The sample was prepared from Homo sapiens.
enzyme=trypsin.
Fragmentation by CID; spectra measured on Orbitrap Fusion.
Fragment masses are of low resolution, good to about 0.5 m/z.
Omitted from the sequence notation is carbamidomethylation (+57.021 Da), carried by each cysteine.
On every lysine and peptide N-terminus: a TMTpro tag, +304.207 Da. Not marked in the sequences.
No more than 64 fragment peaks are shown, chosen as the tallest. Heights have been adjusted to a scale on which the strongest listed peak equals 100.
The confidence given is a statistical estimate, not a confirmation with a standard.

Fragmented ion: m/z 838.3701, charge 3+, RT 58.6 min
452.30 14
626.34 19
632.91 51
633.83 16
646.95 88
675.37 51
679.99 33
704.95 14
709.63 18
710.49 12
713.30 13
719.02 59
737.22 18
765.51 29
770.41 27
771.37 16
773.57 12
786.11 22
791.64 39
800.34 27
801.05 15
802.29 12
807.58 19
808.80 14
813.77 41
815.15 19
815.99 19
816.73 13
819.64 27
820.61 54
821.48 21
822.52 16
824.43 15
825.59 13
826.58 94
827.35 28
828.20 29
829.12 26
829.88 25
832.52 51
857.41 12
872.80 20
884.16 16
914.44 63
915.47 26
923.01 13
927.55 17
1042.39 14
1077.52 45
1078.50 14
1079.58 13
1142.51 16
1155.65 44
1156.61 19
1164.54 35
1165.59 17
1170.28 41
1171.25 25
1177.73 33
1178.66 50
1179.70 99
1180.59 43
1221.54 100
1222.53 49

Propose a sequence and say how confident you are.
- GGSYGSGGGGGGHGSYGSGSSSGGYR 99%

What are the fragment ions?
[(452.30, "y4"), (626.34, "y6"), (646.95, "b13^2"), (675.37, "b14^2"), (679.99, "y14^2"), (713.30, "y7"), (719.02, "b15^2"), (765.51, "y17^2"), (770.41, "y8"), (771.37, "y8 isotope"), (800.34, "b16^2"), (832.52, "precursor-H2O^3"), (857.41, "y9"), (914.44, "y10"), (915.47, "y10 isotope"), (923.01, "y22^2"), (927.55, "b8"), (1077.52, "y11"), (1078.50, "y11 isotope"), (1155.65, "b12"), (1156.61, "b12 isotope"), (1164.54, "y12"), (1165.59, "y12 isotope"), (1170.28, "b25^2"), (1221.54, "y13"), (1222.53, "y13 isotope")]

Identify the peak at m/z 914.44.
m/z 914.44 is due to y10, that is, the last 10 residues (GSGSSSGGYR), charge 1+.